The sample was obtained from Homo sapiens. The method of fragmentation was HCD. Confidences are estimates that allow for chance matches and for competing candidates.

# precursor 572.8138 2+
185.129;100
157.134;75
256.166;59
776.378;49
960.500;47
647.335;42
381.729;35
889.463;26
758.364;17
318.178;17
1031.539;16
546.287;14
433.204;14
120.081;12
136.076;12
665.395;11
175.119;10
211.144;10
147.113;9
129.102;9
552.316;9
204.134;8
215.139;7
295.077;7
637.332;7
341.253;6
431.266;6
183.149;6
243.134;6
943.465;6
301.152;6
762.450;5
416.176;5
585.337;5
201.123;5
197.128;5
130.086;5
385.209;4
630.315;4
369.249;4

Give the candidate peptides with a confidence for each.
LAALETLDNGK, probability 99%

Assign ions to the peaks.
147.113  y1
204.134  y2
318.178  y3
433.204  y4
546.287  y5
647.335  y6
776.378  y7
889.463  y8
960.500  y9
1031.539  y10
185.129  b2
256.166  b3
369.249  b4
129.102  y1-H2O
130.086  y1-NH3
301.152  y3-NH3
416.176  y4-NH3
630.315  y6-NH3
758.364  y7-H2O
943.465  y9-NH3
157.134  a2
341.253  a4
197.128  TL-H2O internal
215.139  TL internal
243.134  LE internal
385.209  AALE internal

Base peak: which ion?
The signal at m/z 185.129 is annotated b2: the first 2 residues (LA), charge 1+.

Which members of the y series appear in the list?
y1, y2, y3, y4, y5, y6, y7, y8, y9 and y10.

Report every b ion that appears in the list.
b2, b3 and b4.

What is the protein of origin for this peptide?
Aldehyde dehydrogenase, mitochondrial (ALDH2, P05091), residues 119 to 129.